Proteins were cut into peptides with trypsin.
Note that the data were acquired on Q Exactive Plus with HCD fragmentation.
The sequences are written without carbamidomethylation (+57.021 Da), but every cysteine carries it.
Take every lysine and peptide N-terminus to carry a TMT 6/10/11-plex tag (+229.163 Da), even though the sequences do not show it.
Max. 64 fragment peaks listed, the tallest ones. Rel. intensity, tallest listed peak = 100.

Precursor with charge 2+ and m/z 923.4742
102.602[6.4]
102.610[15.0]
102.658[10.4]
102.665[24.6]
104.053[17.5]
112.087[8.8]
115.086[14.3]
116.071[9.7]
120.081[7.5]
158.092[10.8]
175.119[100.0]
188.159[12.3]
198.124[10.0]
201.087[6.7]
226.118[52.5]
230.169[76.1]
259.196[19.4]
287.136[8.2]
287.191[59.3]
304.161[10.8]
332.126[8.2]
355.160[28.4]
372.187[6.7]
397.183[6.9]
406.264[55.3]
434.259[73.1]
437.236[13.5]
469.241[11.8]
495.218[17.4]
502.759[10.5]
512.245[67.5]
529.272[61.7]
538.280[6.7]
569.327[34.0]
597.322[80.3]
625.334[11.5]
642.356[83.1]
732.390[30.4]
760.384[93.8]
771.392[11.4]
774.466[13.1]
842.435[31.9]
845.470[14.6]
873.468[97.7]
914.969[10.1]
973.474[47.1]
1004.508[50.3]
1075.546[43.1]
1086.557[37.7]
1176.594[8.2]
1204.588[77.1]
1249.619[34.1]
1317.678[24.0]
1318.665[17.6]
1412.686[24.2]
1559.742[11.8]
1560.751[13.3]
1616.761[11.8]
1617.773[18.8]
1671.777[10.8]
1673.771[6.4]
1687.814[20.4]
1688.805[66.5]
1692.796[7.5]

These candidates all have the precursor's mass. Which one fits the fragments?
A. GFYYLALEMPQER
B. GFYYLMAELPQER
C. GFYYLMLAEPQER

Answer: B

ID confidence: 0.99
Peaks accounted for: 104.053 [imm(M)] | 112.087 [imm(R-NH3)] | 120.081 [imm(F)] | 158.092 [y1-NH3] | 175.119 [y1] | 198.124 [internal PQ-CO] | 201.087 [internal AE] | 226.118 [internal PQ] | 230.169 [whole tag] | 259.196 [a1] | 287.136 [y2-NH3] | 287.191 [b1] | 304.161 [y2] | 332.126 [internal MAE] | 355.160 [internal PQE] | 406.264 [a2] | 434.259 [b2] | 512.245 [y4-NH3] | 529.272 [y4] | 569.327 [a3] | 597.322 [b3] | 625.334 [y5-NH3] | 642.356 [y5] | 732.390 [a4] | 760.384 [b4] | 771.392 [y6] | 842.435 [y7] | 845.470 [a5] | 873.468 [b5] | 973.474 [y8] | 1004.508 [b6] | 1075.546 [b7] | 1086.557 [y9] | 1176.594 [a8] | 1204.588 [b8] | 1249.619 [y10] | 1317.678 [b9] | 1412.686 [y11] | 1559.742 [y12] | 1560.751 [y12 isotope]